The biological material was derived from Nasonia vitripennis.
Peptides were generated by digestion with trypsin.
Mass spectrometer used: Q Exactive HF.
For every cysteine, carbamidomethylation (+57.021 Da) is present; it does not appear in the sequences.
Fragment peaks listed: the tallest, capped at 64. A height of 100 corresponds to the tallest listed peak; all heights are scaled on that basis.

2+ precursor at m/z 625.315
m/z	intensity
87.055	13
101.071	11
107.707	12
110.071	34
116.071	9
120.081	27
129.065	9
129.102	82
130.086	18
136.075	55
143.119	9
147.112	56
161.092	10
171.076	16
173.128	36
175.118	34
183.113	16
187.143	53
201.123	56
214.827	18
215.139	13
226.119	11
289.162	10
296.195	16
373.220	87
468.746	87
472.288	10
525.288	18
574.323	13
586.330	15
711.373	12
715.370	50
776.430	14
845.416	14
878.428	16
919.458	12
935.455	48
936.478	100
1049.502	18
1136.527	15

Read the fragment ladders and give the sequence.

The precursor appears at m/z 625.315 with charge 2+; its neutral mass is 1248.615 Da.

The y ladder begins at 19.018 (water plus a proton) and is read from the C-terminus:
y1 175.118: +156.100 = R
y3 373.220: +198.102 = a gap, perhaps P + T
y4 472.288: +99.068 = V
y5 586.330: +114.042 = N
y6 715.370: +129.040 = E
y7 878.428: +163.058 = Y
y8 935.455: +57.027 = G
y9 1049.502: +114.047 = N
y10 1136.527: +87.025 = S
Going from the last y ion to the whole peptide (MH+): 113.10 = L/I

These singly charged ions give only part of the sequence: LSNGYENV<gap 198.102>R. Read L as L or I.

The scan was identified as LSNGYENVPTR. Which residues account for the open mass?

198.102: PT, 198.100 by calculation
Whole peptide: calculated 1248.610 Da, measured 1248.615.

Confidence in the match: 99%
Labelled peaks:
| m/z | ion |
|---|---|
| 175.118 | y1 |
| 373.220 | y3 |
| 472.288 | y4 |
| 586.330 | y5 |
| 715.370 | y6 |
| 878.428 | y7 |
| 935.455 | y8 |
| 1049.502 | y9 |
| 1136.527 | y10 |
| 201.123 | b2 |
| 183.113 | b2-18 |
| 173.128 | a2 |
| 87.055 | imm N |
| 136.075 | imm Y |